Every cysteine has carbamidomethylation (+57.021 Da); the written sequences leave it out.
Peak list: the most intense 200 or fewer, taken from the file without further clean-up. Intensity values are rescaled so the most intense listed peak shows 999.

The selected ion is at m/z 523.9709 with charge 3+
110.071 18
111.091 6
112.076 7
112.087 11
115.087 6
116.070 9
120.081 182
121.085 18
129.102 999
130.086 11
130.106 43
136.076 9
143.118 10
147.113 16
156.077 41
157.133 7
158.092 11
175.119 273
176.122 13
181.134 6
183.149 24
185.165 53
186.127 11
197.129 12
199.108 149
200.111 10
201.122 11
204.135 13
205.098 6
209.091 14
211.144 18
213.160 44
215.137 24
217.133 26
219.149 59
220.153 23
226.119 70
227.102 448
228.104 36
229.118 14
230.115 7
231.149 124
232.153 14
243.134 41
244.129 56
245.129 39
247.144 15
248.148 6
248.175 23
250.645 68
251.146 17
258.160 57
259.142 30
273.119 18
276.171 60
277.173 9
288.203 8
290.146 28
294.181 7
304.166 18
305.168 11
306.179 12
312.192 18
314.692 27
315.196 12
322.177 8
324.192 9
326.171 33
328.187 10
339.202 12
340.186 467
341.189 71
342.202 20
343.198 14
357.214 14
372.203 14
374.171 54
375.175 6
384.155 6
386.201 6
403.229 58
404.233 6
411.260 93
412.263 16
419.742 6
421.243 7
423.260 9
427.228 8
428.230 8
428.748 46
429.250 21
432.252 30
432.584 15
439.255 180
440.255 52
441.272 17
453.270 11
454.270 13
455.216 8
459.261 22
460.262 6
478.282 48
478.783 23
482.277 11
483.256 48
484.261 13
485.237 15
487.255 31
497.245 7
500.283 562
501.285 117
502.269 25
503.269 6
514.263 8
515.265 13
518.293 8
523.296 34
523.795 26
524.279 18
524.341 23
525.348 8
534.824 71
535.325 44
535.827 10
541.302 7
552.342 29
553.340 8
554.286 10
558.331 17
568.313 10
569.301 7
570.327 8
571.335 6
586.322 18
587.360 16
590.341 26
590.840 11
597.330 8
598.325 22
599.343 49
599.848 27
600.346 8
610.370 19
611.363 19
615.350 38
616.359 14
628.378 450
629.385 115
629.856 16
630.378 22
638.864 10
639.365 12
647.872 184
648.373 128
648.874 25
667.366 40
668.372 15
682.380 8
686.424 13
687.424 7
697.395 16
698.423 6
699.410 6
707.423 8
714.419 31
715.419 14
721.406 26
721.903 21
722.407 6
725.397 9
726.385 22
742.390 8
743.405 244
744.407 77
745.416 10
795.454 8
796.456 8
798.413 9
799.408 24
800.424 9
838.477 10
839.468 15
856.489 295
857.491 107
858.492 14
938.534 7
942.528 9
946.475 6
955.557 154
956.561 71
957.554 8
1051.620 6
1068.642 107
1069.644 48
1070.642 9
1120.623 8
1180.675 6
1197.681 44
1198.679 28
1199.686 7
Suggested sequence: KFPELVLDKPLDR
Confidence in the match: secure
Molecular formula: C73H120N18O20 | Calculated mass: 1568.8926 Da | Error: -1.1 ppm | Measured neutral mass: 1568.891 Da
Fragment annotation:
ion	m/z
y1	175.119
y2	290.146
y3	403.229
y4	500.283
y4^2+	250.645
y5	628.378
y5^2+	314.692
y6	743.405
y6^2+	372.203
y7	856.489
y7^2+	428.748
y8	955.557
y8^2+	478.282
y9	1068.642
y9^2+	534.824
y10	1197.681
y10^2+	599.343
y11^2+	647.872
y11^3+	432.252
y12^2+	721.406
b2	276.171
b4	502.269
b5	615.350
b6	714.419
b8	942.528
y1-17	158.092
y2-17	273.119
y3-17	386.201
y4-18	482.277
y4-17	483.256
y5-18	610.370
y5-17^2+	306.179
y6-18	725.397
y6-17	726.385
y7-18	838.477
y7-17	839.468
y7-18^2+	419.742
y8-17	938.534
y9-17	1051.620
y10-18^2+	590.341
y11-18^2+	638.864
b2-18	258.160
b2-17	259.142
b4-17	485.237
b5-17	598.325
b6-17	697.395
a2	248.175
a6	686.424
parent-17^3+	518.293
internal-PL-28	183.149
internal-LV-28	185.165
internal-PE-28	199.108
internal-LD-28	201.122
internal-PE-18	209.091
internal-PL	211.144
internal-LV	213.160
internal-FP-28	217.133
internal-PE	227.102
internal-LD	229.118
internal-EL	243.134
internal-DK	244.129
internal-FP	245.129
internal-PEL-18	322.177
internal-ELV-18	324.192
internal-PLD	326.171
internal-VLD	328.187
internal-PEL	340.186
internal-ELV	342.202
internal-LDK	357.214
internal-FPE	374.171
internal-PELV	439.255
internal-LVLD	441.272
internal-FPEL	487.255
internal-PELVL	552.342
internal-PELVLD	667.366
imm R-17	112.087
imm F	120.081
imm F iso1	121.085
y1 iso1	176.122
internal-PE-28 iso1	200.111
internal-PE iso1	228.104
y4^2+ iso1	251.146
b2 iso1	277.173
y5^2+ iso1	315.196
internal-PEL iso1	341.189
internal-FPE iso1	375.175
y3 iso1	404.233
y7^2+ iso1	429.250
y11^3+ iso1	432.584
internal-PELV iso1	440.255
y8^2+ iso1	478.783
y4-17 iso1	484.261
y4 iso1	501.285
b4 iso1	503.269
y9^2+ iso1	535.325
y9^2+ iso2	535.827
internal-PELVL iso1	553.340
y10-18^2+ iso1	590.840
y10^2+ iso1	599.848
y10^2+ iso2	600.346
b5 iso1	616.359
y5 iso1	629.385
y11-18^2+ iso1	639.365
y11^2+ iso1	648.373
y11^2+ iso2	648.874
internal-PELVLD iso1	668.372
a6 iso1	687.424
b6 iso1	715.419
y12^2+ iso1	721.903
y12^2+ iso2	722.407
y6 iso1	744.407
y6 iso2	745.416
y7 iso1	857.491
y7 iso2	858.492
y8 iso1	956.561
y9 iso1	1069.644
y9 iso2	1070.642
y10 iso1	1198.679
y10 iso2	1199.686

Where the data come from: Recorded for this sample: run type: standard. Ion dissociation was performed by HCD. The sample consists of synthetic peptides.